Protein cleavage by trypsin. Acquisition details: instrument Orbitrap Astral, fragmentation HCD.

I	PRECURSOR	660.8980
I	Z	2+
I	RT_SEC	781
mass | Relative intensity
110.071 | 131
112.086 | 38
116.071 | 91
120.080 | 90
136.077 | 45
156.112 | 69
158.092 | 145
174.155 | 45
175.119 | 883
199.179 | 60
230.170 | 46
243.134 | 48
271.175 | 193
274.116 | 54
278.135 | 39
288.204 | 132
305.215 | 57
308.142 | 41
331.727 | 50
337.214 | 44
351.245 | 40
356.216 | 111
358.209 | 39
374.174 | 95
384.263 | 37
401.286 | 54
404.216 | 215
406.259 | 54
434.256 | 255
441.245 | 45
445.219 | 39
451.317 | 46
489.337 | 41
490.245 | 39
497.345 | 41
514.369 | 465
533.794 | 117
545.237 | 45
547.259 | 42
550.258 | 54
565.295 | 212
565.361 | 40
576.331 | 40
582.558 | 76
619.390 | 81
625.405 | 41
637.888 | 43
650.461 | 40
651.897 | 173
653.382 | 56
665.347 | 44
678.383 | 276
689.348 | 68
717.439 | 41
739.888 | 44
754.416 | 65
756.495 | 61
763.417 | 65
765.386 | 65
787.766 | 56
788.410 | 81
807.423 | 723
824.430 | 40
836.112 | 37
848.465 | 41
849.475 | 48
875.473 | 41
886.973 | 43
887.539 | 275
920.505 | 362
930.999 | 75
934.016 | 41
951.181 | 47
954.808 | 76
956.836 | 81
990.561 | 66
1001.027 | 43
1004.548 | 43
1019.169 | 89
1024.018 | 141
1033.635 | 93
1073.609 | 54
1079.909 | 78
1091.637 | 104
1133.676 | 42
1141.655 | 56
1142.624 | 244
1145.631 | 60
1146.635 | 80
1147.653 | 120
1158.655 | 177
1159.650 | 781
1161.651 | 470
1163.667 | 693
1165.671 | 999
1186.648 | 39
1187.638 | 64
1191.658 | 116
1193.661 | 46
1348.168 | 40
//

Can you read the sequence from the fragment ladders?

Precursor: m/z 660.8980; charge: 2+; neutral mass: 1319.781 Da.

y series (read from the C-terminus; start 19.018, water plus a proton):
y1 175.119: +156.101 = R
y2 288.204: +113.085 = L/I
y3 401.286: +113.082 = L/I
y4 514.369: +113.083 = L/I
y6 756.495: +242.126 = possibly E + L/I (order not shown)
y7 887.539: +131.044 = M
Interval from the last y ion to the full peptide (MH+): 433.25 = E with the terminal +304.21

b ions: N-terminus first, starting mass one proton (1.007):
b1 434.256: +433.249 = E with the terminal +304.21
b2 565.295: +131.039 = M
b3 678.383: +113.088 = L/I
b4 807.423: +129.040 = E
b5 920.505: +113.082 = L/I
Spacing between the final b ion and MH+ minus water: 382.27 = an unread stretch

The matching peptide is [TMTpro]-EMLELLIR; 1319.781 Da is its calculated mass. The ladders do not distinguish L from I.

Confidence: 99%
Fragment assignments: 175.119 (y1), 807.423 (b4), 514.369 (y4), 920.505 (b5), 678.383 (b3), 887.539 (y7), 434.256 (b1), 565.295 (b2), 271.175 (y2-NH3), 651.897 (p-H2O(2+)), 158.092 (y1-NH3), 288.204 (y2), 356.216 (internal-LEL), 374.174 (internal-MLE), 756.495 (y6), 305.215 (intact tag), 406.259 (a1), 401.286 (y3), 625.405 (y5-H2O), 497.345 (y4-NH3), 112.086 (immonium R-NH3), 384.263 (y3-NH3)